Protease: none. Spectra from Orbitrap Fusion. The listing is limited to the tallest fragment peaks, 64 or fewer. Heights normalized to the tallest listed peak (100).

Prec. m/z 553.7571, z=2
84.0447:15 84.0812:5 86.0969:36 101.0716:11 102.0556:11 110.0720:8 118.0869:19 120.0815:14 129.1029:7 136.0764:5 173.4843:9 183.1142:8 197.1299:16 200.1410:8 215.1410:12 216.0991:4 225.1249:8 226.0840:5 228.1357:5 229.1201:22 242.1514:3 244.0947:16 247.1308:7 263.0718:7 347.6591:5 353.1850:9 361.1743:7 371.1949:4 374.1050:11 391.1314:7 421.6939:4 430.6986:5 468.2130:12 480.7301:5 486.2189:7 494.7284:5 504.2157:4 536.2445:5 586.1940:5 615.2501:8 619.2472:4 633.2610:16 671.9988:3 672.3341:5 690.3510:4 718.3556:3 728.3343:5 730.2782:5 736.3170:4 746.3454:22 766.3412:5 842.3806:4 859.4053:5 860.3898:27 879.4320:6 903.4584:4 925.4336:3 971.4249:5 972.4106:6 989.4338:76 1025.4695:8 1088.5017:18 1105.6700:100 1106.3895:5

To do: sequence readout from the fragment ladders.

With a charge of 2+, the precursor at m/z 553.7571 amounts to 1105.500 Da as a neutral molecule.

From a start of water plus a proton (19.018), the y ions read from the C-terminal end:
y1 118.0869: +99.0691 = V
y2 247.1308: +129.0439 = E
y3 361.1743: +114.0435 = N
y? 736.3170: +375.1427 = an unread stretch
The whole peptide (MH+) lies 370.19 above the last y ion, matching an unread stretch

Start at 1.007 (a proton) and follow the b series from the N-terminus:
b? 371.1949: +370.1876 = an unread stretch
b? 486.2189: +115.0240 = D
b? 633.2610: +147.0421 = M(+15.99)
b? 746.3454: +113.0844 = L/I
b? 860.3898: +114.0444 = N
b? 989.4338: +129.0440 = E
From the final b ion to the full peptide (MH+, water subtracted): 99.06 = V

The steps fix (370.1876 Da)DM[+15.9949]LNEV, where a mass stands for residues that they leave open. Any L could be I.

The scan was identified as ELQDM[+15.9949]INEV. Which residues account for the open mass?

Gap 370.1876 -> ELQ (370.185)
The peptide's calculated mass is 1105.496 Da.

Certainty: firm, 99%
Identified fragments: 989.4338 b8, 86.0969 immonium L/I, 860.3898 b7, 229.1201 y2-18, 746.3454 b6, 118.0869 y1, 244.0947 int(QD), 633.2610 b5, 84.0447 immonium E-18, 215.1410 a2, 468.2130 b4-18, 101.0716 immonium Q, 102.0556 a1, 353.1850 b3-18, 615.2501 b5-18, 200.1410 int(IN-28), 225.1249 b2-18, 247.1308 y2, 263.0718 int(DM[+15.9949]), 391.1314 int(QDM[+15.9949]), 361.1743 y3, 486.2189 b4, 972.4106 b8-17, 728.3343 b6-18, 971.4249 b8-18, 228.1357 int(IN), 504.2157 int(LQDM[+15.9949]), 216.0991 int(QD-28), 842.3806 b7-18, 371.1949 b3, 736.3170 y6, 242.1514 int(LQ), 925.4336 b8-64